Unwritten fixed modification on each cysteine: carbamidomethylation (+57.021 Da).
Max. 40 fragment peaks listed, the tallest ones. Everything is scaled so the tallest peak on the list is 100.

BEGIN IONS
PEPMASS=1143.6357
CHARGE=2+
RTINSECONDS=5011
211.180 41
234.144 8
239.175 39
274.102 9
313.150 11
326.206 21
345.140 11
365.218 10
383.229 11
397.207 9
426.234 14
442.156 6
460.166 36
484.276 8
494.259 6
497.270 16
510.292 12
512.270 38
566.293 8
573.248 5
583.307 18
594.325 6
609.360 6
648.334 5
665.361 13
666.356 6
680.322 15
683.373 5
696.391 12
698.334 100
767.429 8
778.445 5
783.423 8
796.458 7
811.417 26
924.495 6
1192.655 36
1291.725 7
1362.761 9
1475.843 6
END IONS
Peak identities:
ion	m/z
y2	234.144
y3	397.207
y4	510.292
y5	609.360
y6	696.391
y7	767.429
y11	1192.655
y12	1291.725
y13	1362.761
y14	1475.843
b2	239.175
b3	326.206
b4	383.229
b5	512.270
b6	583.307
b7	698.334
b8	811.417
b9	924.495
b4-H2O	365.218
b5-H2O	494.259
b7-H2O	680.322
a2	211.180
a5	484.276
a8	783.423
SGE internal	274.102
PTN internal	313.150
SGEA internal	345.140
PTNL internal	426.234
PTNLA internal	497.270
Peptide matches:
* [+26.0157]-VLSGEADIIAVPTNLASVLYSK	90%
Calculated monoisotopic mass: 2285.2519 Da
Mass error: +2.2 ppm
From protein: SsuA/THI5-like domain-containing protein (TDE_0212, Q73R79)
Species: Treponema denticola
Observed mass: 2285.257 Da

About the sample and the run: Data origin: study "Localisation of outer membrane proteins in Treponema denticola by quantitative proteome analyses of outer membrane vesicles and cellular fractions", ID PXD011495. Species: Treponema denticola ATCC 35405. Sample conditions: strain: ATCC 35405. Proteolysis was carried out with trypsin. Measurements were performed with Q Exactive as the instrument.